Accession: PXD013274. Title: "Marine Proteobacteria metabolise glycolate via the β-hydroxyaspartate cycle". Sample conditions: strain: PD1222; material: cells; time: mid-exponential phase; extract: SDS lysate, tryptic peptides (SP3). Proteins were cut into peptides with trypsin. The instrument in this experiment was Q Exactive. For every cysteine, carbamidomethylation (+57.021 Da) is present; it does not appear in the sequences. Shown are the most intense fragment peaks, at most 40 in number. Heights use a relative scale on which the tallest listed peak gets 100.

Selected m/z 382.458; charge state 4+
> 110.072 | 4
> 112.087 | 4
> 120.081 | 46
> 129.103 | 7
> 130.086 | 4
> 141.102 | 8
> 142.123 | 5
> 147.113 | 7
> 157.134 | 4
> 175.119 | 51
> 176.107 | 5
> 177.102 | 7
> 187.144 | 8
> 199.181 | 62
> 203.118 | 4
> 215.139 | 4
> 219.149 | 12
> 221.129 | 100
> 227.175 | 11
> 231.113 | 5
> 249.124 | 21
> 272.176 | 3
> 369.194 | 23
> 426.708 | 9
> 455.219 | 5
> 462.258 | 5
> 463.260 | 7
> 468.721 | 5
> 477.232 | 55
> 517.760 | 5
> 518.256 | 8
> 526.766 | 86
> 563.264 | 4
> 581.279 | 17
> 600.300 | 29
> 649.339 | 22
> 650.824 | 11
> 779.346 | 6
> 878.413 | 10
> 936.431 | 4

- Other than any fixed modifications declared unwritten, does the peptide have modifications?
  No modifications to list.

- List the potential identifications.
  LITFVTDRPGHDR
Probability: 99%

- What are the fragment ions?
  [(175.119, "y1+"), (581.279, "y5+"), (369.194, "y6++"), (426.708, "y7++"), (477.232, "y8++"), (526.766, "y9++"), (600.300, "y10++"), (650.824, "y11++"), (227.175, "b2+"), (563.264, "y5-H2O+"), (936.431, "y8-NH3+"), (468.721, "y8-NH3++"), (517.760, "y9-H2O++"), (518.256, "y9-NH3++"), (199.181, "a2+"), (187.144, "int. IT-CO"), (215.139, "int. IT"), (221.129, "int. TF-CO"), (231.113, "int. TF-H2O"), (249.124, "int. TF"), (110.072, "immonium H"), (112.087, "immonium R-NH3"), (120.081, "immonium F")]

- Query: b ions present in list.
  b2.